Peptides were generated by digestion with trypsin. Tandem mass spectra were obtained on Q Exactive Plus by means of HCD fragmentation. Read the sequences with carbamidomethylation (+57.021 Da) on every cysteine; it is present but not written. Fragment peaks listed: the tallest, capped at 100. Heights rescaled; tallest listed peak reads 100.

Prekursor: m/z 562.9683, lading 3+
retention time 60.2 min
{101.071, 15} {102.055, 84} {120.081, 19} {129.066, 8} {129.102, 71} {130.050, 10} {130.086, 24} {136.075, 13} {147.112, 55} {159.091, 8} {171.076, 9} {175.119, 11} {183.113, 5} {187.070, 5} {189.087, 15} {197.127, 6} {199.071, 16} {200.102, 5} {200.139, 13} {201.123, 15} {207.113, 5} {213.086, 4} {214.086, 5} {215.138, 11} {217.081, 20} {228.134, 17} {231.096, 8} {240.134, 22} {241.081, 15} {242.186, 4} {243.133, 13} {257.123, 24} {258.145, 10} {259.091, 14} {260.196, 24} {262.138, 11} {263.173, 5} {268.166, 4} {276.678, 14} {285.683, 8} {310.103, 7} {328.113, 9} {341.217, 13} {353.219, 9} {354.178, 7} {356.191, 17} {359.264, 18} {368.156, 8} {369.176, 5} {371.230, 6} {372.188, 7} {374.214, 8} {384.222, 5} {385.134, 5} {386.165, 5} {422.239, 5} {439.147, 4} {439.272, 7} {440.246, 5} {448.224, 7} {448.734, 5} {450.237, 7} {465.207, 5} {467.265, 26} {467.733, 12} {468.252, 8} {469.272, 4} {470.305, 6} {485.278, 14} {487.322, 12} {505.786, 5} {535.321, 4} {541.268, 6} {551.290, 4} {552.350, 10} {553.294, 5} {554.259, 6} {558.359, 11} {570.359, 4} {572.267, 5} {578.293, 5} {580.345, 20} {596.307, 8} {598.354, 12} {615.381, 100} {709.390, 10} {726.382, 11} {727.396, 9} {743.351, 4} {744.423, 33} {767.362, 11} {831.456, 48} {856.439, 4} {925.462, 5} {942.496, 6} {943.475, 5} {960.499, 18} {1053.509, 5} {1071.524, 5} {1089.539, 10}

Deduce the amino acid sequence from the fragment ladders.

The precursor ion at m/z 562.9683 carries charge 3+, so its neutral mass is 1685.883 Da.

y ladder, starting at 19.018 for water plus a proton, read from the C-terminus:
y1 147.112: +128.094 = K
y2 260.196: +113.084 = L/I
y3 359.264: +99.068 = V
y4 487.322: +128.058 = Q
y5 558.359: +71.037 = A
y6 615.381: +57.022 = G
y7 744.423: +129.042 = E
y8 831.456: +87.033 = S
y9 960.499: +129.043 = E
y10 1089.539: +129.040 = E
Remaining mass between the last y ion and MH+: 597.35 = a gap that this step does not resolve

The b series is read from the N-terminus and starts from a proton (1.007):
b2 258.145: +257.138 = possibly E + K, or R + T
b3 372.188: +114.043 = N
b5 598.354: +226.166 = a mass that would fit L/I + L/I
b6 727.396: +129.042 = E
b7 856.439: +129.043 = E
b8 943.475: +87.036 = S

Sequence with mass gaps: (257.138 Da)N(226.166 Da)EESEGAQVLK. L = Leu or Ile.

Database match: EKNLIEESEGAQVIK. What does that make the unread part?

- EK: calculated 257.138, observed 257.138
- LI: calculated 226.168, observed 226.166
Whole peptide: calculated 1685.884 Da, measured 1685.883.

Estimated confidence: firm, 99%
Peak identities: 147.11 [y1 +K], 260.20 [y2 +I], 359.26 [y3 +V], 487.32 [y4 +Q], 558.36 [y5 +A], 615.38 [y6 +G], 744.42 [y7 +E], 831.46 [y8 +S], 960.50 [y9 +E], 1089.54 [y10 +E], 258.15 [b2 +EK], 372.19 [b3 +N], 598.35 [b5 +LI], 727.40 [b6 +E], 856.44 [b7 +E], 943.48 [b8 +S], 129.10 [y1-H2O], 130.09 [y1-NH3], 242.19 [y2-H2O], 942.50 [y9-H2O], 1071.52 [y10-H2O], 240.13 [b2-H2O], 354.18 [b3-H2O], 467.27 [b4-H2O], 580.35 [b5-H2O], 709.39 [b6-H2O], 925.46 [b8-H2O], 102.06 [a1], 570.36 [a5], 129.07 [internal GA], 187.07 [internal EG], 189.09 [internal ES-CO], 199.07 [internal ES-H2O], 200.10 [internal AQ], 200.14 [internal NL-CO], 215.14 [internal IE-CO], 217.08 [internal ES], 228.13 [internal NL], 231.10 [internal EE-CO], 241.08 [internal EE-H2O], 243.13 [internal IE], 257.12 [internal GAQ], 259.09 [internal EE], 341.22 [internal NLI], 356.19 [internal GAQV], 386.17 [internal EGAQ], 101.07 [immonium Q]